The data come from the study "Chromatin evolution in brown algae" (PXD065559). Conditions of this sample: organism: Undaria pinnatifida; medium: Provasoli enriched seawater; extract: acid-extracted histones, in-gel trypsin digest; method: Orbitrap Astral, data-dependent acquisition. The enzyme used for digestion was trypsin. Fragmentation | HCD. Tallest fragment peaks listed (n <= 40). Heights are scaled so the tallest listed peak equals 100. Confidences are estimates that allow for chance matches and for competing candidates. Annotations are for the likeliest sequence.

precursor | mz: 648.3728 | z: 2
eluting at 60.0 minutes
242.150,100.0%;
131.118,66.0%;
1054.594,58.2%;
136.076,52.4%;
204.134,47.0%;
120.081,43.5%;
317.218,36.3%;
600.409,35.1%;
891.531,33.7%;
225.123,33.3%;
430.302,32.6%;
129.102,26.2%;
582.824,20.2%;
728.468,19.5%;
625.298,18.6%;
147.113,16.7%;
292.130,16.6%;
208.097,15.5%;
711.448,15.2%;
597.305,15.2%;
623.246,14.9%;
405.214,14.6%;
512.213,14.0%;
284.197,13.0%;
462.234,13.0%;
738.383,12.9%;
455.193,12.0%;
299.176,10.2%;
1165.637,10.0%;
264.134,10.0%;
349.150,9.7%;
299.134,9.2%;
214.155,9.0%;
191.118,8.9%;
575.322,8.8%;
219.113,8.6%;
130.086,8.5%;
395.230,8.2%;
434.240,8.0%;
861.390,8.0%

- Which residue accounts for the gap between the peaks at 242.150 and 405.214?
  The residue matching the gap of 163.064 is tyrosine (Y), residue mass 163.063.

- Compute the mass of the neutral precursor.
  First m/z − 1.00728, then × 2: 1294.731 Da.

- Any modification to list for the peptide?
  No, none.

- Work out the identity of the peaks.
  147.113 y1 | 204.134 y2 | 317.218 y3 | 430.302 y4 | 600.409 y6 | 728.468 y7 | 891.531 y8 | 1054.594 y9 | 242.150 b2 | 405.214 b3 | 129.102 y1-H2O | 130.086 y1-NH3 | 711.448 y7-NH3 | 1165.637 y10-NH3 | 225.123 b2-NH3 | 214.155 a2 | 264.134 int QY-CO | 284.197 int GII | 292.130 int QY | 349.150 int YQG | 455.193 int QYY | 462.234 int YQGI | 512.213 int YYQG | 136.076 imm(Y)

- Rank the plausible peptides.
  IQYYQGIILGK
Reliability: 0.99